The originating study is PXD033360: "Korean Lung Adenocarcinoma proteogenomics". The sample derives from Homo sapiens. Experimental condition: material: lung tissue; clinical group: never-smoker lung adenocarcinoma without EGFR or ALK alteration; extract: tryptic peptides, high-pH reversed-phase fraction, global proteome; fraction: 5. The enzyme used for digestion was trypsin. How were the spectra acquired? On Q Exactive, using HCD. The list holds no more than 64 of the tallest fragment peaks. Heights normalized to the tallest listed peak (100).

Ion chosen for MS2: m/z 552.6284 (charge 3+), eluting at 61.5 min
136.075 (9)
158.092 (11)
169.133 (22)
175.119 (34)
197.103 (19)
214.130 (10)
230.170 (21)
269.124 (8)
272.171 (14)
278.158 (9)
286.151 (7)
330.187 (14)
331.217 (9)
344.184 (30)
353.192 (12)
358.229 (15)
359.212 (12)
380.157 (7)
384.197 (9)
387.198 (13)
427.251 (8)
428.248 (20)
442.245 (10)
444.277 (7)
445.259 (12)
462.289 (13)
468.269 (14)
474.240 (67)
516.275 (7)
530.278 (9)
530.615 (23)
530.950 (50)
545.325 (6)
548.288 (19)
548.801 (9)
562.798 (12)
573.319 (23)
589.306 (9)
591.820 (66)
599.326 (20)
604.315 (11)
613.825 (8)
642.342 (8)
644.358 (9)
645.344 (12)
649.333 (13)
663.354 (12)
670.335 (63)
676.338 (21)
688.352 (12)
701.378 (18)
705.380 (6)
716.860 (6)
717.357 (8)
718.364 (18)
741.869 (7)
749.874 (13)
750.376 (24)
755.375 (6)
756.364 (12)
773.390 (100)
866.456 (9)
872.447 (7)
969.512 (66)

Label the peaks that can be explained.
175.119,y1
589.306,y5
676.338,y6
773.390,y7
387.198,y7^2+
969.512,y9
591.820,y11^2+
649.333,y12^2+
359.212,b1
474.240,b2
344.184,b4^2+
442.245,b6^2+
562.798,b9^2+
158.092,y1-NH3
286.151,y2-NH3
755.375,y7-H2O
756.364,y7-NH3
670.335,b4-NH3
384.197,b5-NH3^2+
866.456,b6-NH3
604.315,b10-H2O^2+
331.217,a1
214.130,int GR
230.170,cleaved tag

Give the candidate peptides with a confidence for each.
[+229.1629]-EDGRPVPSGTQQR
Assignment confidence: 0.99
Alternative assignments: none
Another precursor seems to contribute: [+229.1629]-GASQAGM[+15.9949]TGYGRPR/3 at m/z 551.95, with y2 272.171, b2 358.229, b3 445.259, b4 573.319, b5 644.358, b6 701.378, y6 705.380